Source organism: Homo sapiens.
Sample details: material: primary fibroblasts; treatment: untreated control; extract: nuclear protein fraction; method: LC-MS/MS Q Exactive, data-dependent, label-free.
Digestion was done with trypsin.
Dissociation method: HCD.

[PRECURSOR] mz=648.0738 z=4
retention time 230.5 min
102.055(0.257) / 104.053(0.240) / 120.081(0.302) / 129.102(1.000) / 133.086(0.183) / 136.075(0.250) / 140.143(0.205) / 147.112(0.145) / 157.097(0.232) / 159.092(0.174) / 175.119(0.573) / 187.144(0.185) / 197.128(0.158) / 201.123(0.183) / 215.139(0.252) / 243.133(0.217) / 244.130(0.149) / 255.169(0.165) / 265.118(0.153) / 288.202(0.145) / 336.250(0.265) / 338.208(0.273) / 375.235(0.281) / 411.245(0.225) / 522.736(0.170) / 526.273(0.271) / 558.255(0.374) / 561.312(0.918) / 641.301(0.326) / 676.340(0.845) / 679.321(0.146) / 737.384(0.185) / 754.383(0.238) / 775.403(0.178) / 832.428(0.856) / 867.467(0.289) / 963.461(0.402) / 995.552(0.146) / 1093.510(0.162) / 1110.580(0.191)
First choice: GVIPM[Oxidation]NAKDLEEALEMGVDWSLR
Assignment confidence: 85%
Close rivals: GVIPMNAKDLEEALEM[Oxidation]GVDWSLR (prob. 5%)
The site of the modification is ambiguous.
Theoretical neutral mass: 2588.2615 Da
Protein: RNA-splicing ligase RtcB homolog (RTCB, Q9Y3I0)
Location: 159-181
Neutral mass: 2588.266 Da
Order taken from the database: G1-V2, I3-E15
Peak assignments under the best match: 129.102 (a2) | 561.312 (y4) | 832.428 (y7) | 676.340 (y5) | 175.119 (y1) | 963.461 (y8) | 375.235 (y3) | 102.055 (imm(E)) | 215.139 (int(LE-CO)) | 104.053 (imm(M)) | 157.097 (b2) | 243.133 (int(LE)) | 201.123 (int(SL)) | 775.403 (y6) | 159.092 (imm(W)) | 244.130 (int(KD)) | 288.202 (y2)